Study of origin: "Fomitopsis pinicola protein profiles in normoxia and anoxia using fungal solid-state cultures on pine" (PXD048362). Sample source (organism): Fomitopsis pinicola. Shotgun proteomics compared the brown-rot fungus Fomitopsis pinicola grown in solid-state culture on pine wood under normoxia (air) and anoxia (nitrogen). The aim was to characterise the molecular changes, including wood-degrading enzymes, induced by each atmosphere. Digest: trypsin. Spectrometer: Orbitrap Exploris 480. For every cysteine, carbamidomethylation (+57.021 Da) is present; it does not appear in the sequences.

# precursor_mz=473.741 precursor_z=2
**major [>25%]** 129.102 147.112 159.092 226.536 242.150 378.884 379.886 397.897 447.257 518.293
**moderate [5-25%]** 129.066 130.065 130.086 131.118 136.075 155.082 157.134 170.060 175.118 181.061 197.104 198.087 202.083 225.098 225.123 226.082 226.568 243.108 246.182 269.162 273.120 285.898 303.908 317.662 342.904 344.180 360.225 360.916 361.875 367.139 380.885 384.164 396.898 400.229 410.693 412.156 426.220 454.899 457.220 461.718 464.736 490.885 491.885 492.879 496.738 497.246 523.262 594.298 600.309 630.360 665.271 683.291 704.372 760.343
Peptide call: QNWASNVK - very strong, 99%
Modified residues: none
Formula: C41H63N13O13
Explained intensity: 34%
Bond coverage: 6 of 7
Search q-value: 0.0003
Ions assigned:
| m/z | ion |
|---|---|
| 129.102 | y1-H2O |
| 130.086 | y1-NH3 |
| 147.112 | y1 |
| 159.092 | immonium W |
| 225.098 | b2-H2O |
| 226.082 | b2-NH3 |
| 243.108 | b2 |
| 246.182 | y2 |
| 273.120 | int ASN |
| 344.180 | y6-NH3(2+) |
| 360.225 | y3 |
| 447.257 | y4 |
| 464.736 | prec-H2O(2+) |
| 518.293 | y5 |
| 683.291 | b6-H2O |
| 704.372 | y6 |